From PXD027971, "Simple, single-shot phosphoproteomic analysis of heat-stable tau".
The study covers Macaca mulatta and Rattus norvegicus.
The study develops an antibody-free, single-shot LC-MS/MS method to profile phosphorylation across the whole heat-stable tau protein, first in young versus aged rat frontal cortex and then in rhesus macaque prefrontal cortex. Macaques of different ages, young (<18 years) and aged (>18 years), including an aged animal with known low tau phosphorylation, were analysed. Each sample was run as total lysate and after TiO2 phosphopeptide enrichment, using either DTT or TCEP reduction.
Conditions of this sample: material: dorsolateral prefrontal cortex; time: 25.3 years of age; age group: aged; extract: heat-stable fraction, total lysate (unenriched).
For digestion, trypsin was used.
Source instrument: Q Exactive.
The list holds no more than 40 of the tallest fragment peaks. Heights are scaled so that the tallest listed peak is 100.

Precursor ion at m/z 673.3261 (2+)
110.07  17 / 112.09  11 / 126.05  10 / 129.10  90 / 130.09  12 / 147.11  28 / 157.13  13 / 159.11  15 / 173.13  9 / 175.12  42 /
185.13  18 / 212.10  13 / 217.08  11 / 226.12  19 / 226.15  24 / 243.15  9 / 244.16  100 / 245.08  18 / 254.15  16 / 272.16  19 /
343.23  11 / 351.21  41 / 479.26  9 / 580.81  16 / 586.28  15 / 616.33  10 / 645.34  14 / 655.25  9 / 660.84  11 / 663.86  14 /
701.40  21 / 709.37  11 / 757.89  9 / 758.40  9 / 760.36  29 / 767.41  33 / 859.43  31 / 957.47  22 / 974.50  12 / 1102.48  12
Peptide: DENKVDGMNVPK [99%]
Mods: none | Elemental formula: C55H92N16O21S | Monoisotopic mass: 1344.6344 Da | Precursor error: +2.4 ppm | Intensity explained: 48% | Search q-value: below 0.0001 | Source protein: Eukaryotic translation initiation factor 4B (EIF4B, I0FPS4) | Protein positions: 527-538 | Protein's organism: Macaca mulatta | Measured neutral mass: 1344.638 Da | Residues the ladder does not order: D1-E2, N3-K4, G7-N9
Ion assignments: 244.16 y(2), 129.10 y(1)-18, 859.43 y(8), 760.36 y(7), 147.11 y(1), 226.15 y(2)-18, 245.08 b(2), 586.28 b(5), 645.34 y(6), 1102.48 b(10), 130.09 y(1)-17, 217.08 a(2), 343.23 y(3)